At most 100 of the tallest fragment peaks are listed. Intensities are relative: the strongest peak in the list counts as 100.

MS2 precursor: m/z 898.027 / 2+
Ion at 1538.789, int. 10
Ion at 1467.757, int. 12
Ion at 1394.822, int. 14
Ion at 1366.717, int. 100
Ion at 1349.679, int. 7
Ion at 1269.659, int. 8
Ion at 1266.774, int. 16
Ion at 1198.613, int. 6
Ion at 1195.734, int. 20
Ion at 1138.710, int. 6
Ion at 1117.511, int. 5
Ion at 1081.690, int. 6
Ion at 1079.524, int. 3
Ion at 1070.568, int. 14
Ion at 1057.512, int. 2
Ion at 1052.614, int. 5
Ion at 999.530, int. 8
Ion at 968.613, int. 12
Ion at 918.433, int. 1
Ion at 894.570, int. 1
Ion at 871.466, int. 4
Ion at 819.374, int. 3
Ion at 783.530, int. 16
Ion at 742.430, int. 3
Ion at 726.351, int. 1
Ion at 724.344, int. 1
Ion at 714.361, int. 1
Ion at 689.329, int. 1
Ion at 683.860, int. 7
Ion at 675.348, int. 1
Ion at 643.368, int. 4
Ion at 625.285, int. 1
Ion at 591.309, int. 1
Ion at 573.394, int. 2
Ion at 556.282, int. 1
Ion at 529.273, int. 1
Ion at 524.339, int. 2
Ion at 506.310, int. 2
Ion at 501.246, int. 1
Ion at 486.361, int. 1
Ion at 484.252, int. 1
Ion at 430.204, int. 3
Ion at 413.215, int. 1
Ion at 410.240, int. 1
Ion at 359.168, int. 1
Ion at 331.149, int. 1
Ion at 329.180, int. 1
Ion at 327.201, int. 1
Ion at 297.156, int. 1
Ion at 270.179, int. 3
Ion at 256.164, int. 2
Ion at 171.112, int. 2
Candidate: VAVMGAAGGIGQPLSLLLK
Match confidence: high
Lower-ranked matches: n/a
Modified residues: none
Elemental formula: C81H143N21O22S
Theoretical neutral mass: 1794.0437 Da
Bond coverage: 11 of 18
Source protein: Malate dehydrogenase (PPAR00522_LOCUS4260, A0A6U0UL10)
Residues the ladder does not order: V1-A2, G5-A6, G11-Q12, P13-L14, L16-K19
Interpreted peaks:
171.11 → b2
270.18 → b3
486.36 → y4
524.34 → internal PLSLL
529.27 → b6
573.39 → y5
714.36 → b9
783.53 → y7
894.57 → y8-NH3
968.61 → y9
1081.69 → y10
1138.71 → y11
1195.73 → y12
1266.77 → y13
1394.82 → y15

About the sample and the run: Biological source: Polytomella sp. SAG 198.80. The proteins were cleaved with trypsin. The instrument in this experiment was Q Exactive HF.